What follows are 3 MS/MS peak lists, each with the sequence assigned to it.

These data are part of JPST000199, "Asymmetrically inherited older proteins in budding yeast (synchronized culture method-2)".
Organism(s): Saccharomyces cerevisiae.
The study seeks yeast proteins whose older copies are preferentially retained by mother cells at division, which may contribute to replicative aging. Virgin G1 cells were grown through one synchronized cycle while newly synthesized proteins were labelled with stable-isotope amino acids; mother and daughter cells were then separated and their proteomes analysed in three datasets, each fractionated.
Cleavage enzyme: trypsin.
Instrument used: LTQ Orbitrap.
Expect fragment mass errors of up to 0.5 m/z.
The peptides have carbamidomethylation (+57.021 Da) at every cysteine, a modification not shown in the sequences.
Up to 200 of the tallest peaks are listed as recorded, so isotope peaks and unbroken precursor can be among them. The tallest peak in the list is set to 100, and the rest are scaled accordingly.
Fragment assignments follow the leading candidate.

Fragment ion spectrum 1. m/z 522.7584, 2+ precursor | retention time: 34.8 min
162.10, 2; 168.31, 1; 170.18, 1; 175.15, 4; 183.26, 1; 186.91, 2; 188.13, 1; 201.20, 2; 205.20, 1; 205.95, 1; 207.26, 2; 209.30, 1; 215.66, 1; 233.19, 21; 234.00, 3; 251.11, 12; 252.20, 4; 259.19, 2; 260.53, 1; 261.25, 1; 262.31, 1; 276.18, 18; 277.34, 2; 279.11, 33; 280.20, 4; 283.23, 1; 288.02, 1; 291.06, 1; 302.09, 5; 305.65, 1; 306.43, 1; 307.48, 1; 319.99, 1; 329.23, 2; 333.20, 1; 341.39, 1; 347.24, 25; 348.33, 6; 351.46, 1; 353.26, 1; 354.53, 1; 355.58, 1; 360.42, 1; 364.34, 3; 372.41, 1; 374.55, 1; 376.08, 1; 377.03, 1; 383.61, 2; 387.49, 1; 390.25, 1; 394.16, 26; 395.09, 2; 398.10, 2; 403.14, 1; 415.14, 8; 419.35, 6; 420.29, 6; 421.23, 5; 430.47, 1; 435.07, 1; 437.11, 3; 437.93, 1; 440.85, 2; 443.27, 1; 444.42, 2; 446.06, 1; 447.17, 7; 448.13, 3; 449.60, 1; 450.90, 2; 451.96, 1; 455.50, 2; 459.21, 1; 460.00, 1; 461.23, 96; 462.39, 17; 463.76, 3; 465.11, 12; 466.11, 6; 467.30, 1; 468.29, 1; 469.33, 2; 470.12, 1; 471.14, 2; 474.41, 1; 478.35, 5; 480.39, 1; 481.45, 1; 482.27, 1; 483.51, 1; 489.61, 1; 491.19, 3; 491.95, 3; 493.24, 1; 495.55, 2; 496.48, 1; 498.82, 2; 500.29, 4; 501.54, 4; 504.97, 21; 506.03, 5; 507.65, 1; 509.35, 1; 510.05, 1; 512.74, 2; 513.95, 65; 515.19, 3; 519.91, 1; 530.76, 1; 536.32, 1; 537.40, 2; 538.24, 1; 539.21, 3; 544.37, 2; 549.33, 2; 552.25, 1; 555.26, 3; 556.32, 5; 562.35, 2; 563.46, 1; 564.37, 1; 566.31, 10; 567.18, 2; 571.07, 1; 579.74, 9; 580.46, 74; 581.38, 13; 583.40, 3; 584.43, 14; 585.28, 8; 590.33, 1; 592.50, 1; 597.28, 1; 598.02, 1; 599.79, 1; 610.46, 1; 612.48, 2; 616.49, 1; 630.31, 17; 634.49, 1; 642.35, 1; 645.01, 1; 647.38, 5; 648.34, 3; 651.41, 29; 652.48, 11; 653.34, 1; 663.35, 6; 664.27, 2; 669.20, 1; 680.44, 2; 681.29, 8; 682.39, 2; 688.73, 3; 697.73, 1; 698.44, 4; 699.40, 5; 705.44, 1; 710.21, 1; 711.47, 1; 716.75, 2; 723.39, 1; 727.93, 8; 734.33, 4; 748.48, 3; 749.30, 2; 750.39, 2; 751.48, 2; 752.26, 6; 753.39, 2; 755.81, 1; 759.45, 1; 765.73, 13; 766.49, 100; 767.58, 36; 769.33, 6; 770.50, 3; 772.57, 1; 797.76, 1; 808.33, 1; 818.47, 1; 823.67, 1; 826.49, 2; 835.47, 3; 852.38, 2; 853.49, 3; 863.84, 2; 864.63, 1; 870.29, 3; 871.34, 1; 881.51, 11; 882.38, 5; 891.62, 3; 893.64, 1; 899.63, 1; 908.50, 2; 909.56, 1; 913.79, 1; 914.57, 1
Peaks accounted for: 580.46 -> y_5; 651.41 -> y_6 +A; 766.49 -> y_7 +D; 881.51 -> y_8 +D; 279.11 -> b_2 +YD; 394.16 -> b_3 +D; 465.11 -> b_4 +A; 562.35 -> y_5-H2O; 748.48 -> y_7-H2O; 447.17 -> b_4-H2O; 251.11 -> a_2; 513.95 -> p-H2O 2+; 395.09 -> b_3 isotope; 581.38 -> y_5 isotope; 652.48 -> y_6 isotope; 767.58 -> y_7 isotope; 882.38 -> y_8 isotope
Candidates:
1. YDDALNATR[+6.0201] (95%)
Formula: C37[13C]6H67N13O17
Order not fixed by the main ion series: L5-R9

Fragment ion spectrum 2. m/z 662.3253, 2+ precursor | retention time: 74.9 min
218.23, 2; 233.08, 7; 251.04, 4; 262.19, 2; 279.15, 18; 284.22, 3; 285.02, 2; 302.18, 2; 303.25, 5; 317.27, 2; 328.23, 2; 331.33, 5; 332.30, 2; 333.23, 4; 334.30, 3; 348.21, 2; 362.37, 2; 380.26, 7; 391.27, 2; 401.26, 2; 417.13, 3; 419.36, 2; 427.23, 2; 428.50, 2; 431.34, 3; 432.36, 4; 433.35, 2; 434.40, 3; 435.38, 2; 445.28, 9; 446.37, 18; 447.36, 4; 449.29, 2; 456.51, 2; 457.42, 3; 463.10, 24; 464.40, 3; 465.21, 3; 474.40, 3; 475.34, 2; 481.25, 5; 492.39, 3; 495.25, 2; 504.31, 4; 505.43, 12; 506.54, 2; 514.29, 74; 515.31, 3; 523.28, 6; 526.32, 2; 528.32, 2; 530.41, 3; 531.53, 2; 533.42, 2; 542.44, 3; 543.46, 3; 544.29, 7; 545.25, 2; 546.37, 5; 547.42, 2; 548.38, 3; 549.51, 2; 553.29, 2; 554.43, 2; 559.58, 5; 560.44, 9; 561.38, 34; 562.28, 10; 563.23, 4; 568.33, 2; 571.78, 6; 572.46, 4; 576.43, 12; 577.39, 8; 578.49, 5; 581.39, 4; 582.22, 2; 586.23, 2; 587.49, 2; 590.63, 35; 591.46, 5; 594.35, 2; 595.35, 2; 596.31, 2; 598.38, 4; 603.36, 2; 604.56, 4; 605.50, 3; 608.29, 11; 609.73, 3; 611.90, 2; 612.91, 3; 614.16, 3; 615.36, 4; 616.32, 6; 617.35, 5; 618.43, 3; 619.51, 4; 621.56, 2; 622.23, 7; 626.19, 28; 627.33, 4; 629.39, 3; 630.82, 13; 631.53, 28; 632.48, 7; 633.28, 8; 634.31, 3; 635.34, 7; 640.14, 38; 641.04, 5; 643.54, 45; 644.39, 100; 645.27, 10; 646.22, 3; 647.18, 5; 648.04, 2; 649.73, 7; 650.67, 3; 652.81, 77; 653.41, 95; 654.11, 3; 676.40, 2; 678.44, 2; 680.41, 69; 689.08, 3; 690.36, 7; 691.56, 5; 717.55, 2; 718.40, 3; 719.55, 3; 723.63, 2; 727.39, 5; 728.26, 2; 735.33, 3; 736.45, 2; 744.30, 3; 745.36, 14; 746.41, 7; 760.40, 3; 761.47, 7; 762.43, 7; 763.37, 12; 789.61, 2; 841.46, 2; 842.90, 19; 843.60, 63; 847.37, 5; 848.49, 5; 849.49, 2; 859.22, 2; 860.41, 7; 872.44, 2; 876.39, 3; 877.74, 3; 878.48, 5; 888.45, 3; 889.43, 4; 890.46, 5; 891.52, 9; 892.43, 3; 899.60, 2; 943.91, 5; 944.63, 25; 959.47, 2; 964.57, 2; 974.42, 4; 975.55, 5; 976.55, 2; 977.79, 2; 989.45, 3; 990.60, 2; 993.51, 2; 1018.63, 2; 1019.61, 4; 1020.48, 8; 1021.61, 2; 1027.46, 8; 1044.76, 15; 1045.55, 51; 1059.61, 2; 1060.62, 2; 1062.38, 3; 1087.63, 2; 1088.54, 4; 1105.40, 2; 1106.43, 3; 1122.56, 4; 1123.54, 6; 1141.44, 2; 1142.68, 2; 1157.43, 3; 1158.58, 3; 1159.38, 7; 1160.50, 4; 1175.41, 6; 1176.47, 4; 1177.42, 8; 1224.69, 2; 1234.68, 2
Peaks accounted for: 680.41 -> y_6; 843.60 -> y_7 +Y; 944.63 -> y_8 +T; 1045.55 -> y_9 +T; 279.15 -> b_2 +YD; 380.26 -> b_3 +T; 481.25 -> b_4 +T; 644.39 -> b_5 +Y; 1142.68 -> y_10-H2O; 463.10 -> b_4-H2O; 626.19 -> b_5-H2O; 653.41 -> p-H2O 2+; 627.33 -> b_5-H2O isotope; 645.27 -> b_5 isotope
Candidates:
1. YDTTYLDDIAK[+6.0201] (95%)
Formula: C53[13C]6H88N12O22
Order not fixed by the main ion series: Y1-D2, L6-K11

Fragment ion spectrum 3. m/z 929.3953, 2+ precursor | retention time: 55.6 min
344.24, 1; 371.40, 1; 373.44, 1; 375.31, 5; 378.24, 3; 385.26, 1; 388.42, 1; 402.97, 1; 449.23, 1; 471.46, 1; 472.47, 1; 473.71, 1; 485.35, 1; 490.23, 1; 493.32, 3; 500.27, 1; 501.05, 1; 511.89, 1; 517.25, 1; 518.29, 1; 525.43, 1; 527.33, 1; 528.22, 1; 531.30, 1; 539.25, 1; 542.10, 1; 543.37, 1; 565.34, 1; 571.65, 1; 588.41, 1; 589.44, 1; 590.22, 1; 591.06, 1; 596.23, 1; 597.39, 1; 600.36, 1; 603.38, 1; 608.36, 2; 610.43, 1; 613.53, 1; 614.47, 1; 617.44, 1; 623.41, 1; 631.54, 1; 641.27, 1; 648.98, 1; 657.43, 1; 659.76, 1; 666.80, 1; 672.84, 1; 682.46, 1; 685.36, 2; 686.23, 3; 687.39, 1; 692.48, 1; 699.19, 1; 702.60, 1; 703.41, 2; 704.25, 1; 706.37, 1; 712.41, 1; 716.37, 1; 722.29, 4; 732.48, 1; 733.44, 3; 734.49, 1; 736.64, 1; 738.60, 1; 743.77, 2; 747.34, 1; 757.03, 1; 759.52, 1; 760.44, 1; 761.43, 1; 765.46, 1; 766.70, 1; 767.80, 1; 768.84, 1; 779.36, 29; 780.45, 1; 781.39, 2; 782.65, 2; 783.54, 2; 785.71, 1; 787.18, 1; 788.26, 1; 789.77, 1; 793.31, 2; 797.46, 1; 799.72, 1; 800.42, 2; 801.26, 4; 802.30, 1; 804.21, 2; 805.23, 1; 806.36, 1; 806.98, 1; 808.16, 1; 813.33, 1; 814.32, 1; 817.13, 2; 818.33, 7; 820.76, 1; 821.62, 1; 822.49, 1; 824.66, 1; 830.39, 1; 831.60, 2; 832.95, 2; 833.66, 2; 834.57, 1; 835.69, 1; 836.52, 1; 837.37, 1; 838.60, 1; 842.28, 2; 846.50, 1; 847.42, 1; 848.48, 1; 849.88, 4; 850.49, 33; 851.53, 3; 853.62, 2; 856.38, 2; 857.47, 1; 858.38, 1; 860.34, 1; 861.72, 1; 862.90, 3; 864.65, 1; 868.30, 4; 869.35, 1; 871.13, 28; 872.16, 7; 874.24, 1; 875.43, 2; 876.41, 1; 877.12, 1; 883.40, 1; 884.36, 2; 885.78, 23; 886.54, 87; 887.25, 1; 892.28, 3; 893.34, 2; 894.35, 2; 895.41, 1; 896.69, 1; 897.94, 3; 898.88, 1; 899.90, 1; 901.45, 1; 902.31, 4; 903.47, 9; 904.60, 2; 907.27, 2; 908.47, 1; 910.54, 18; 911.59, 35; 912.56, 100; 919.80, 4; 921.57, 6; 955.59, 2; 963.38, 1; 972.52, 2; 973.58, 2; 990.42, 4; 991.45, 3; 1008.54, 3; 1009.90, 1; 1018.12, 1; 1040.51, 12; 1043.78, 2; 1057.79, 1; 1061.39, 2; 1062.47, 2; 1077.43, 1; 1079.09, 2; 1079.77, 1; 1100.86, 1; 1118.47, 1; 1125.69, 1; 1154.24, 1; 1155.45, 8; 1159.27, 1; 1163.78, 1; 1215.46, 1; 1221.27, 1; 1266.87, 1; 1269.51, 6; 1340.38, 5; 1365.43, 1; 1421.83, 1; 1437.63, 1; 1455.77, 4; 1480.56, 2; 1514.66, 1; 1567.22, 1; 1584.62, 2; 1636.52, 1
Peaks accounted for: 1040.51 -> y_11; 1155.45 -> y_12 +D; 1269.51 -> y_13 +N; 1455.77 -> y_15 +DA; 1584.62 -> y_16 +E; 818.33 -> b_7; 910.54 -> y_10-NH3; 686.23 -> b_6-NH3; 800.42 -> b_7-H2O; 801.26 -> b_7-NH3; 375.31 -> a_3; 903.47 -> a_8; 687.39 -> b_6-NH3 isotope; 802.30 -> b_7-NH3 isotope
Candidates:
1. WSEDANDLAAGNDDSSGK[+6.0201] (85%)
2. another sequence or form (15%)
Formula: C68[13C]6H110N22O34
Order not fixed by the main ion series: W1-S2, D4-A5, L8-K18